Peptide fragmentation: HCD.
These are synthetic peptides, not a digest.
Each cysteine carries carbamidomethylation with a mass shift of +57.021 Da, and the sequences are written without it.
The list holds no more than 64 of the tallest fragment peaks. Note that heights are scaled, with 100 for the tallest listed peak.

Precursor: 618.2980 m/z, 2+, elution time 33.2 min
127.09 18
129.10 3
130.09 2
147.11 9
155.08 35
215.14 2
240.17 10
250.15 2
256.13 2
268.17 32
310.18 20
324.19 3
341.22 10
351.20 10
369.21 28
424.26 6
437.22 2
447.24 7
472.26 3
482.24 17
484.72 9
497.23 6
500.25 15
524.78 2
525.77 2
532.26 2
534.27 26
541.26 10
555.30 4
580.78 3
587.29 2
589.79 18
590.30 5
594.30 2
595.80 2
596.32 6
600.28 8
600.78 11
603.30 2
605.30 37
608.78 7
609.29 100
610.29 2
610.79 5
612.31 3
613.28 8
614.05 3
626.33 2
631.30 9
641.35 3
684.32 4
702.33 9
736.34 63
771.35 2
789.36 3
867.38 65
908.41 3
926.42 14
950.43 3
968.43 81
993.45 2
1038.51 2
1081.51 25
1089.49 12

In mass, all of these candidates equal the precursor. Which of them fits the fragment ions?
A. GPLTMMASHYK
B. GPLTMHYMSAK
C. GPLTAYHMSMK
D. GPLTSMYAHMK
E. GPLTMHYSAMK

It is A, GPLTMMASHYK.

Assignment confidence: 99%
Matched peaks:
y1: 147.11
y2: 310.18
y3: 447.24
y4: 534.27
y5: 605.30
y6: 736.34
y7: 867.38
y8: 968.43
y8^2: 484.72
y9: 1081.51
y9^2: 541.26
y10^2: 589.79
b2: 155.08
b3: 268.17
b4: 369.21
b5: 500.25
b6: 631.30
b7: 702.33
b8: 789.36
b9: 926.42
b10: 1089.49
y1-H2O: 129.10
y1-NH3: 130.09
y5-H2O: 587.29
y9-H2O^2: 532.26
y10-H2O^2: 580.78
b3-H2O: 250.15
b4-H2O: 351.20
b5-H2O: 482.24
b6-H2O: 613.28
b7-H2O: 684.32
b8-H2O: 771.35
b9-H2O: 908.41
a2: 127.09
a3: 240.17
a4: 341.22
a5: 472.26
a6: 603.30
parent-H2O^2: 609.29
int LT: 215.14